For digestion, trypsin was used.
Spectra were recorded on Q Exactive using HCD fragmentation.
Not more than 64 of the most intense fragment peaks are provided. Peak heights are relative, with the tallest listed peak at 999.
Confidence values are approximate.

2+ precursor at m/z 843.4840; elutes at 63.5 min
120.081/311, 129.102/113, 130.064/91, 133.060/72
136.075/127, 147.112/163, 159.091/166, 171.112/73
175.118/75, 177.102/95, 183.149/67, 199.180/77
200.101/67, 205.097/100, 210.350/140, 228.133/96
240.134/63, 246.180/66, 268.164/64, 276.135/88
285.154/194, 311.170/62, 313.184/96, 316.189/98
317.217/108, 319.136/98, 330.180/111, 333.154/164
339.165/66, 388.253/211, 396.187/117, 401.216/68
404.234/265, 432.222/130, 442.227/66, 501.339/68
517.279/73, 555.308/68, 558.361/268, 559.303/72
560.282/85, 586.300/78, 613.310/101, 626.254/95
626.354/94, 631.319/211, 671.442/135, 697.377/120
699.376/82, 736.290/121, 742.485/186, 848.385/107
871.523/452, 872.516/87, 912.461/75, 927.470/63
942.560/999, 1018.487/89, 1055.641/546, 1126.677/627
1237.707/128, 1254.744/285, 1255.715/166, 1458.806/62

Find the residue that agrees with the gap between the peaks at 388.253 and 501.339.
The peaks are 113.086 apart, matching leucine or isoleucine (L/I) with residue mass 113.084.

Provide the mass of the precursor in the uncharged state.
It comes to 1684.953 Da, via (m/z − 1.00728) × 2.

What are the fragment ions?
| m/z | ion |
|---|---|
| 147.112 | y1 +K |
| 246.180 | y2 +V |
| 317.217 | y3 +A |
| 388.253 | y4 +A |
| 501.339 | y5 +L |
| 558.361 | y6 +G |
| 671.442 | y7 +L |
| 742.485 | y8 +A |
| 871.523 | y9 +E |
| 942.560 | y10 +A |
| 1055.641 | y11 +I |
| 1126.677 | y12 +A |
| 1254.744 | y13 +Q |
| 228.133 | b3 +GGI |
| 285.154 | b4 +G |
| 432.222 | b5 +F |
| 560.282 | b6 +Q |
| 631.319 | b7 +A |
| 129.102 | y1-H2O |
| 1237.707 | y13-NH3 |
| 613.310 | b7-H2O |
| 171.112 | internal GI |
| 177.102 | internal GF-CO |
| 200.101 | internal QA |
| 205.097 | internal GF |
| 276.135 | internal FQ |
| 313.184 | internal QAI |
| 333.154 | internal GFQ |
| 120.081 | imm(F) |

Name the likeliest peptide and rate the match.
GGIGFQAIAEALGLAAVK
Confidence in the match: 99%

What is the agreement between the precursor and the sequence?
By calculation the m/z is 843.4829, which means an error of +1.3 ppm.